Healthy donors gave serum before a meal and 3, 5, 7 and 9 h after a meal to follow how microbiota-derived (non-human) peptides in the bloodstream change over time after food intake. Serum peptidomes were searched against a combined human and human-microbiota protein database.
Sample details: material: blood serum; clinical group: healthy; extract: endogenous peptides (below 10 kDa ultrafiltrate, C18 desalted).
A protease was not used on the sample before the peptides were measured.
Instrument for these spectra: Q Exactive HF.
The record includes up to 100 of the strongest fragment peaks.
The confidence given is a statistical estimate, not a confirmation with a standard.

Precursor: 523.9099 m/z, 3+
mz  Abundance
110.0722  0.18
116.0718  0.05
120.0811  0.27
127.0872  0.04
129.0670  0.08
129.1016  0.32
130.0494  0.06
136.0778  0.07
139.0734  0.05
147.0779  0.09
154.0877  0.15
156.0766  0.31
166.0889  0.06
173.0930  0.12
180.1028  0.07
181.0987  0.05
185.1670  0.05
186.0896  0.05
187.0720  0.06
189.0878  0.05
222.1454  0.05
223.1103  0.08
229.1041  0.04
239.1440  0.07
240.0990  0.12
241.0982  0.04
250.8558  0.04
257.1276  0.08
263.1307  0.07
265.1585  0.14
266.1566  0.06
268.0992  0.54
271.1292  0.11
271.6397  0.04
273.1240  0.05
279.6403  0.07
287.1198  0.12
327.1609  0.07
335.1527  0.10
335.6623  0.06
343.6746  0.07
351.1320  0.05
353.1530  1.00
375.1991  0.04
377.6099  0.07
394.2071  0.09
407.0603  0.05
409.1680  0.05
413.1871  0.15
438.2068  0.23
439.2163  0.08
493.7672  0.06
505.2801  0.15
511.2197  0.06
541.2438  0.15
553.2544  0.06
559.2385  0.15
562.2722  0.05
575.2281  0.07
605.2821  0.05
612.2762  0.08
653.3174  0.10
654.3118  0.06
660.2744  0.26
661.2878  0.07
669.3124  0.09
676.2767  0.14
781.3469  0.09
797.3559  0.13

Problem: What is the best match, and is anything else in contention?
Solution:
#1 M[+15.9949]PPAQQQITSGQMH (strong)

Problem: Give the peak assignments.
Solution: 156.08 is y_1; 660.27 is y_6; 110.07 is immonium H; 541.24 is b_5; 559.24 is y_5; 413.19 is b_4; 797.36 is b_7; 287.12 is y_2; 394.21 is internal-PPAQ; 669.31 is b_6; 654.31 is y_12-18^2; 181.10 is b_2-64

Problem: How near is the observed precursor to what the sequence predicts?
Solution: Error in ppm: +0.2 (calculated m/z 523.9098).

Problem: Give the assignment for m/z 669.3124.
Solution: Ion: b_6. m/z: 669.3124. Corresponds to the first 6 residues (MPPAQQ), charge 1+.

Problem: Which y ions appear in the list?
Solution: y1, y2, y5 and y6.